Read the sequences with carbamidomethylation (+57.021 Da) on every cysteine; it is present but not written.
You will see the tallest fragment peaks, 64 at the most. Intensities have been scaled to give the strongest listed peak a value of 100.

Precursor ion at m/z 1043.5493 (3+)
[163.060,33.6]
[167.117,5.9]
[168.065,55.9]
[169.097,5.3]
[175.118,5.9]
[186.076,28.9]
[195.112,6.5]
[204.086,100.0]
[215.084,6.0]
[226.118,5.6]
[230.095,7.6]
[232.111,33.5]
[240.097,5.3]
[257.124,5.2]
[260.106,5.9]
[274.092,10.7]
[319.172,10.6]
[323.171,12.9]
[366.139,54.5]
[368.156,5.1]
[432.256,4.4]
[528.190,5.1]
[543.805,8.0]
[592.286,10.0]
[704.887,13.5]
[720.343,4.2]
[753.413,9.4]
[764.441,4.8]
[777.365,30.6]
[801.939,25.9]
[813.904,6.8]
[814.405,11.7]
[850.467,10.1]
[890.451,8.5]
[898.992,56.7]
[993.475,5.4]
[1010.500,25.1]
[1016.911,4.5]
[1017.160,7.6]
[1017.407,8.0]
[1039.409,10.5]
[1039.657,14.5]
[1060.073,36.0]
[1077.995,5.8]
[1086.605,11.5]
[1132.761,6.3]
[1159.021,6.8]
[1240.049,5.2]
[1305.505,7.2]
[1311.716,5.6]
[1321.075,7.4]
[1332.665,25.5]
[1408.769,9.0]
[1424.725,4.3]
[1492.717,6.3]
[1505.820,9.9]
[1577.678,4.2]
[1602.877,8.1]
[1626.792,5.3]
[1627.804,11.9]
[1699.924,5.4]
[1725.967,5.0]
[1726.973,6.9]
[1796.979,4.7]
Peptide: LQQQQQQQPPQPPPPPPQPPQPQPGPLR
Assignment confidence: 0.90
Mods: none | Monoisotopic mass: 3127.6315 Da | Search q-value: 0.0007 | Measured neutral mass: 3127.626 Da
Ions assigned:
y1	175.118
QPP internal	323.171
y10(2+)	543.805
y13(2+)	704.887
y14(2+)	753.413
y7	764.441
y15(2+)	801.939
y16(2+)	850.467
y17(2+)	898.992
b8-NH3	993.475
b8	1010.500
y20(2+)	1060.073
y10	1086.605
y12	1311.716
b11	1332.665
y13	1408.769
y14	1505.820
y15	1602.877
y16	1699.924
y17	1796.979

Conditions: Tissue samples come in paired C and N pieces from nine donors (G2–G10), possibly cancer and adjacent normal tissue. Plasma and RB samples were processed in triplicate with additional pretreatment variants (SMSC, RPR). Digestion of the proteins employed trypsin. Fragmentation: HCD.